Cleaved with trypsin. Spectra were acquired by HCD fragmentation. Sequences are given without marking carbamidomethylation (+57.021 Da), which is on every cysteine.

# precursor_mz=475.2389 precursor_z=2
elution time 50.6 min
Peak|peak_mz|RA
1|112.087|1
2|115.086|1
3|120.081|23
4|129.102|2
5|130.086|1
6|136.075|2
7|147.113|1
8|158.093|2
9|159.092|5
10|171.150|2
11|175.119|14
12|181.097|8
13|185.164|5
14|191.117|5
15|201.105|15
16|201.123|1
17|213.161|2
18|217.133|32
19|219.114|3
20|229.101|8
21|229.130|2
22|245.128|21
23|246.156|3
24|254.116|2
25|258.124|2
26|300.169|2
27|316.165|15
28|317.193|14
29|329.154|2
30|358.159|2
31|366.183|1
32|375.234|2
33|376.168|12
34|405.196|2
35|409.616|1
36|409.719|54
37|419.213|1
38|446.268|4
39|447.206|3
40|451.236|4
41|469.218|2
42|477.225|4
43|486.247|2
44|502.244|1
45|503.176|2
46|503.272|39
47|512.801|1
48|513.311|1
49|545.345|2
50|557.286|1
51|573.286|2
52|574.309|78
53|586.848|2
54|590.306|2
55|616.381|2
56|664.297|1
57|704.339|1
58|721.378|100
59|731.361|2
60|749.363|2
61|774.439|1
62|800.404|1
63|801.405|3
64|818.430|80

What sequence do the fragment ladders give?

Neutral precursor mass: 948.463 Da, from m/z 475.2389 at charge 2+.

Reading the y ions from the C-terminus, with water plus a proton (19.018) as the start:
y1 175.119: +156.101 = R
y2 246.156: +71.037 = A
y3 317.193: +71.037 = A
y4 503.272: +186.079 = W
y5 574.309: +71.037 = A
y6 721.378: +147.069 = F
y7 818.430: +97.052 = P
Last y -> MH+ (whole peptide): 131.04 = M

Reading from the N-terminal end, the b series starts at a proton (1.007):
b2 229.101: +228.094 = tentatively D + L/I, or E + V, or M + P, or N + N, order unknown
b3 376.168: +147.067 = F
b4 447.206: +71.038 = A

The assignment is MPFAWAAR, and calculation gives its mass as 948.464 Da.

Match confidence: 0.99
Interpreted peaks: 721.38 y6 | 818.43 y7 | 574.31 y5 | 409.72 y7 2+ | 503.27 y4 | 217.13 int PF-CO | 120.08 immonium F | 245.13 int PF | 316.17 int PFA | 201.11 a2 | 317.19 y3 | 175.12 y1 | 376.17 b3 | 229.10 b2 | 191.12 int FA-CO | 159.09 immonium W | 246.16 y2 | 447.21 b4 | 219.11 int FA | 801.41 y7-NH3 | 229.13 y2-NH3 | 158.09 y1-NH3 | 358.16 b3-H2O | 486.25 y4-NH3 | 258.12 int AW | 300.17 y3-NH3 | 419.21 a4 | 557.29 y5-NH3 | 502.24 int PFAW | 112.09 immonium R-NH3